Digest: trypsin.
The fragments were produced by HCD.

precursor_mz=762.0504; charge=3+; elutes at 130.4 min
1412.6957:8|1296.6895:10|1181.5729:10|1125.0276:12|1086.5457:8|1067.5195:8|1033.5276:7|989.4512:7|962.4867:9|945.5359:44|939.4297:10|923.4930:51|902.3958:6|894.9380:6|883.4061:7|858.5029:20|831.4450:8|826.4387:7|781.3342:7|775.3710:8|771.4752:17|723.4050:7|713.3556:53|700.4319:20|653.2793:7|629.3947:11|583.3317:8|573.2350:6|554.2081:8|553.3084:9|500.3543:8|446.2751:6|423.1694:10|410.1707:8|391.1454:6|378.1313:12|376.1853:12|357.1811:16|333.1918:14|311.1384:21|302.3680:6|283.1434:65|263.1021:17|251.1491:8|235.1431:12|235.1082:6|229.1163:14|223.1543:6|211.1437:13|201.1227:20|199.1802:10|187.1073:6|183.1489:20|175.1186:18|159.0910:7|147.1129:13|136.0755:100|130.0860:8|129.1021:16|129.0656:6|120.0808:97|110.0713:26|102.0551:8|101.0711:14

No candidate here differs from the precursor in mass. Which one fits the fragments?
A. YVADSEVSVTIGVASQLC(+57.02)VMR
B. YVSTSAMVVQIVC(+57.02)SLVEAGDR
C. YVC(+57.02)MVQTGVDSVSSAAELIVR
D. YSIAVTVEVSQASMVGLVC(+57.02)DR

YVC(+57.02)MVQTGVDSVSSAAELIVR, option C. b and y ions matched to peaks: 2 for A, 1 for B, 11 for C and 2 for D.

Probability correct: 0.99
Identified fragments: 101.0711 [immonium Q]; 102.0551 [immonium E]; 136.0755 [immonium Y]; 175.1186 [y1+]; 235.1431 [a2+]; 391.1454 [VC(+57.02)M internal]; 423.1694 [b3+]; 500.3543 [y4+]; 554.2081 [b4+]; 629.3947 [y5+]; 653.2793 [b5+]; 700.4319 [y6+]; 771.4752 [y7+]; 781.3342 [b6+]; 858.5029 [y8+]; 945.5359 [y9+]
Likely also present: YFFDLLDEQAQQHGISDQDTIHIWK [z=4] - 147.1129 [y1+]; 311.1384 [b2+]; 333.1918 [y2+]; 446.2751 [y3+]; 573.2350 [b4+]; 583.3317 [y4+]; 1412.6957 [y12+]